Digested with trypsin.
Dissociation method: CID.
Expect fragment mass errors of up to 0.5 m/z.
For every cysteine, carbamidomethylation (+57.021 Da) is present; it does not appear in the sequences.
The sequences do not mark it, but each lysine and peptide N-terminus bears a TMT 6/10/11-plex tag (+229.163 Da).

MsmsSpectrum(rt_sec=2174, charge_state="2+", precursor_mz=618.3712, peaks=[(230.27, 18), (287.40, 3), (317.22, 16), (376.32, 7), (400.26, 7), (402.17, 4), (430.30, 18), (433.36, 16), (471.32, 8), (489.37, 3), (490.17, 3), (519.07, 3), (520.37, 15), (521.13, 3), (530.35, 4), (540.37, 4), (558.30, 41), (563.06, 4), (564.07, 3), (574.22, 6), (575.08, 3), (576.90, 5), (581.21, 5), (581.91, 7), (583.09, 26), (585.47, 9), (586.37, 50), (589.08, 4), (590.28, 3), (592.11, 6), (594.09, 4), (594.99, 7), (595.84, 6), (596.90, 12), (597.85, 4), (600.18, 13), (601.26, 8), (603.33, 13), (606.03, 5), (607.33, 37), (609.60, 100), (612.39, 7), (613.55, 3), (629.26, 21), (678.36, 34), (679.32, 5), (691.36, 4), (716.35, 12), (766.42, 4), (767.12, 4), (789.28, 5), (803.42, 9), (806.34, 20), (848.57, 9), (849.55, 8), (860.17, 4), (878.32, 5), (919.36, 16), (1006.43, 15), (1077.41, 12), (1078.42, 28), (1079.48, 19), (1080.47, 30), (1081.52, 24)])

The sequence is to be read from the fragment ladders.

Precursor (2+) at m/z 618.3712: neutral mass 1234.728 Da.

From the C-terminus, the y series, with water plus one proton (19.018) as its origin:
y1 376.32: +357.30 = K(+229.16)
y2 433.36: +57.04 = G
y3 520.37: +87.01 = S
y4 607.33: +86.96 = S
y5 678.36: +71.03 = A
y6 806.34: +127.98 = Q
Final y -> MH+: 429.40 = perhaps A + E, or L/I + S, or T + V, after taking off the terminal +229.16 (order unknown)

The b series is read from the N-terminus and starts from a proton (1.007):
b1 317.22: +316.21 = S with the terminal +229.16
b2 430.30: +113.08 = L/I
b3 558.30: +128.00 = Q
b4 629.26: +70.96 = A
b5 716.35: +87.09 = S
b6 803.42: +87.07 = S
Step from the last b ion to MH+ less water: 414.30 = perhaps G + K(+229.16) (order unknown)

It matches SLQASSGK, which is 1234.729 Da by calculation. Caveat: nothing in these steps tells L from I.

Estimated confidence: 99%
Matched peaks:
  317.22 b1
  376.32 y1
  402.17 a2
  430.30 b2
  433.36 y2
  520.37 y3
  530.35 a3
  540.37 b3-H2O
  558.30 b3
  607.33 y4
  609.60 precursor-H2O(2+)
  612.39 b4-NH3
  613.55 b4-NH3 13C
  629.26 b4
  678.36 y5
  679.32 y5 13C
  716.35 b5
  803.42 b6
  806.34 y6